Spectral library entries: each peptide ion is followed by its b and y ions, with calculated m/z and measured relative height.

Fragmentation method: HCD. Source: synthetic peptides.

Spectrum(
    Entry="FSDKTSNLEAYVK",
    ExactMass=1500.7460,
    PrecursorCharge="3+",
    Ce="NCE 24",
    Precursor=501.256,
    ms2={147.113: (15, "y1"), 235.108: (17, "b2"), 246.181: (9, "y2"), 361.708: (8, "y6++"), 390.680: (8, "b7++"), 409.245: (8, "y3"), 447.222: (4, "b8++"), 480.282: (39, "y4"), 511.743: (6, "b9++"), 547.262: (2, "b10++"), 576.817: (6, "y10++"), 609.324: (47, "y5"), 634.330: (45, "y11++"), 666.309: (3, "b6"), 677.846: (100, "y12++"), 722.408: (11, "y6"), 780.352: (21, "b7"), 836.451: (3, "y7"), 893.436: (5, "b8"), 1024.531: (5, "y9")}
)

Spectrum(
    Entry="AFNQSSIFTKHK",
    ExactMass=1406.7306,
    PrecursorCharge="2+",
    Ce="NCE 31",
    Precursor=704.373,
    ms2={147.113: (31, "y1"), 219.113: (47, "b2"), 284.172: (44, "y2"), 333.156: (17, "b3"), 513.314: (35, "y4"), 548.246: (10, "b5"), 595.320: (58, "y10++"), 660.383: (41, "y5"), 773.467: (11, "y6"), 860.499: (33, "y7"), 947.531: (100, "y8"), 1075.589: (13, "y9"), 1189.632: (38, "y10")}
)

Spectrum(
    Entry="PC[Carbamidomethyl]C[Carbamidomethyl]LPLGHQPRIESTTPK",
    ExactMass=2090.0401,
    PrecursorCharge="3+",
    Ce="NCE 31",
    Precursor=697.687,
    ms2={147.113: (9, "y1"), 244.166: (55, "y2"), 258.091: (37, "b2"), 345.213: (3, "y3"), 418.121: (34, "b3"), 514.790: (3, "y9++"), 531.205: (15, "b4"), 533.293: (4, "y5"), 578.820: (4, "y10++"), 647.349: (3, "y11++"), 675.860: (10, "y12++"), 732.402: (5, "y13++"), 779.885: (3, "b13++"), 780.928: (100, "y14++"), 823.401: (2, "b14++"), 837.470: (23, "y15++"), 873.924: (4, "b15++"), 917.486: (39, "y16++"), 924.448: (15, "b16++"), 935.423: (1, "b8"), 997.501: (20, "y17++"), 1028.573: (6, "y9"), 1063.481: (2, "b9"), 1350.712: (2, "y12"), 1560.849: (2, "y14")}
)

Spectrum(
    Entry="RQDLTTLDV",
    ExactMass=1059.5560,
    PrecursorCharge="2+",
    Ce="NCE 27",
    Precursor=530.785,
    ms2={118.086: (26, "y1"), 233.113: (83, "y2"), 285.167: (2, "b2"), 346.197: (6, "y3"), 358.190: (2, "b6++"), 400.194: (8, "b3"), 414.732: (2, "b7++"), 447.245: (2, "y4"), 472.246: (5, "b8++"), 513.278: (21, "b4"), 548.293: (1, "y5"), 614.326: (40, "b5"), 715.373: (79, "b6"), 828.457: (100, "b7"), 943.484: (83, "b8")}
)

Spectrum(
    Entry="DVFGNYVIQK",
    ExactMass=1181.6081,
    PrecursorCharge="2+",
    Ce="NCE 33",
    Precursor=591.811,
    ms2={147.113: (22, "y1"), 215.103: (57, "b2"), 275.171: (30, "y2"), 362.171: (4, "b3"), 388.255: (59, "y3"), 484.764: (10, "y8++"), 487.324: (25, "y4"), 650.387: (23, "y5"), 696.299: (5, "b6"), 764.430: (30, "y6"), 821.452: (100, "y7"), 968.520: (87, "y8")}
)

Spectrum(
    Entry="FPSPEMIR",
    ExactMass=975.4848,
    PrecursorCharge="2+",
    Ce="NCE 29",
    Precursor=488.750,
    ms2={175.119: (9, "y1"), 245.128: (26, "b2"), 288.203: (1, "y2"), 323.173: (52, "y5++"), 332.160: (10, "b3"), 366.689: (12, "y6++"), 415.215: (71, "y7++"), 419.243: (10, "y3"), 548.286: (10, "y4"), 558.256: (1, "b5"), 645.339: (100, "y5"), 732.371: (94, "y6"), 829.424: (29, "y7")}
)

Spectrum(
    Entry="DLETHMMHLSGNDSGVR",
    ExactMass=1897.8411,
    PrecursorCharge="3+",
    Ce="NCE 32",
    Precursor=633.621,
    ms2={175.119: (9, "y1"), 229.118: (30, "b2"), 274.187: (1, "y2"), 331.209: (3, "y3"), 358.161: (8, "b3"), 396.186: (1, "y8++"), 418.241: (40, "y4"), 452.728: (2, "y9++"), 459.209: (2, "b4"), 498.207: (27, "b8++"), 521.257: (11, "y10++"), 533.268: (6, "y5"), 554.749: (4, "b9++"), 586.777: (4, "y11++"), 596.267: (7, "b5"), 598.265: (5, "b10++"), 626.776: (2, "b11++"), 647.311: (7, "y6"), 652.298: (12, "y12++"), 683.798: (1, "b12++"), 704.332: (37, "y7"), 720.827: (24, "y13++"), 727.308: (15, "b6"), 741.311: (3, "b13++"), 771.351: (21, "y14++"), 784.827: (1, "b14++"), 791.364: (100, "y8"), 813.338: (1, "b15++"), 835.872: (22, "y15++"), 858.348: (20, "b7"), 892.414: (1, "y16++"), 904.448: (33, "y9"), 995.407: (10, "b8"), 1041.507: (16, "y10"), 1108.491: (1, "b9"), 1172.548: (11, "y11"), 1303.588: (5, "y12")}
)

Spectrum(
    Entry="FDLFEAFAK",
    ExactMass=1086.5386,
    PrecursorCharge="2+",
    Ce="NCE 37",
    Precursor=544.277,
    ms2={147.113: (48, "y1"), 218.150: (50, "y2"), 263.103: (100, "b2"), 365.218: (51, "y3"), 376.187: (23, "b3"), 436.255: (42, "y4"), 565.298: (49, "y5"), 712.366: (66, "y6"), 825.451: (48, "y7"), 940.477: (34, "y8")}
)

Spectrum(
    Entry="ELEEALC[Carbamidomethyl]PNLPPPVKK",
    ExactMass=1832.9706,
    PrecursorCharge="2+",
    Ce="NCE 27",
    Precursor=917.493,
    ms2={147.113: (4, "y1"), 243.134: (11, "b2"), 275.208: (8, "y2"), 372.177: (8, "b3"), 471.329: (7, "y4"), 495.311: (2, "y9++"), 501.219: (9, "b4"), 568.382: (20, "y5"), 572.256: (25, "b5"), 575.326: (6, "y10++"), 631.868: (4, "y11++"), 665.434: (75, "y6"), 667.387: (9, "y12++"), 685.340: (16, "b6"), 731.908: (9, "y13++"), 778.519: (5, "y7"), 796.429: (13, "y14++"), 845.371: (15, "b7"), 852.971: (3, "y15++"), 892.561: (4, "y8"), 942.424: (1, "b8"), 989.614: (100, "y9"), 1056.467: (3, "b9"), 1149.645: (56, "y10"), 1169.551: (15, "b10"), 1262.729: (32, "y11"), 1266.604: (3, "b11"), 1333.766: (19, "y12"), 1462.809: (8, "y13"), 1559.777: (1, "b14"), 1591.851: (3, "y14")}
)

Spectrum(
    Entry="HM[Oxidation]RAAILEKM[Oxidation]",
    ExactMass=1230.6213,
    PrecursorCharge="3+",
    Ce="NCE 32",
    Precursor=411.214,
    ms2={166.053: (100, "y1"), 221.105: (9, "b3++"), 292.142: (17, "b5++"), 294.148: (20, "y2"), 348.684: (26, "b6++"), 405.226: (17, "b7++"), 423.191: (7, "y3"), 469.747: (13, "b8++"), 474.271: (5, "y8++"), 536.275: (12, "y4"), 583.277: (14, "b5"), 696.361: (16, "b6"), 809.445: (6, "b7"), 938.488: (4, "b8")}
)

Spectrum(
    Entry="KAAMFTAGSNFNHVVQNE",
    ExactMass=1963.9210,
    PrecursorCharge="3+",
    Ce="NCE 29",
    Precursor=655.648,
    ms2={148.060: (49, "y1"), 200.139: (5, "b2"), 262.103: (46, "y2"), 271.176: (7, "b3"), 325.670: (3, "b6++"), 361.189: (2, "b7++"), 389.699: (3, "b8++"), 390.162: (10, "y3"), 402.217: (14, "b4"), 433.215: (3, "b9++"), 489.230: (2, "y4"), 549.285: (19, "b5"), 563.771: (3, "b11++"), 620.793: (2, "b12++"), 650.333: (24, "b6"), 658.305: (2, "y12++"), 689.322: (100, "b13++"), 721.370: (15, "b7"), 725.358: (27, "y6"), 738.856: (76, "b14++"), 778.392: (15, "b8"), 788.390: (81, "b15++"), 839.401: (7, "y7"), 852.420: (37, "b16++"), 865.424: (8, "b9"), 909.441: (14, "b17++"), 979.467: (9, "b10"), 1126.535: (3, "b11"), 1240.578: (14, "b12")}
)

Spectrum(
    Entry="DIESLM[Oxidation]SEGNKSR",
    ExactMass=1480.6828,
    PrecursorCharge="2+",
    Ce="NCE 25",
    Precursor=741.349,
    ms2={175.119: (9, "y1"), 229.118: (27, "b2"), 262.151: (19, "y2"), 358.161: (22, "b3"), 390.246: (5, "y3"), 445.193: (21, "b4"), 462.714: (3, "y8++"), 519.256: (14, "y9++"), 558.277: (10, "b5"), 561.310: (35, "y5"), 562.772: (82, "y10++"), 627.293: (100, "y11++"), 683.835: (52, "y12++"), 690.353: (21, "y6"), 705.312: (13, "b6"), 777.385: (60, "y7"), 792.344: (3, "b7"), 921.387: (4, "b8"), 924.420: (70, "y8"), 1037.504: (21, "y9"), 1124.536: (34, "y10"), 1220.546: (4, "b11"), 1253.579: (19, "y11")}
)

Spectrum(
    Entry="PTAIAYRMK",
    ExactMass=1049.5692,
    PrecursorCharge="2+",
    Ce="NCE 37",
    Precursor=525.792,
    ms2={147.113: (22, "y1"), 199.108: (37, "b2"), 270.145: (33, "b3"), 391.223: (4, "y6++"), 434.254: (4, "y3"), 597.318: (25, "y4"), 668.355: (85, "y5"), 781.439: (47, "y6"), 852.476: (100, "y7"), 953.524: (93, "y8")}
)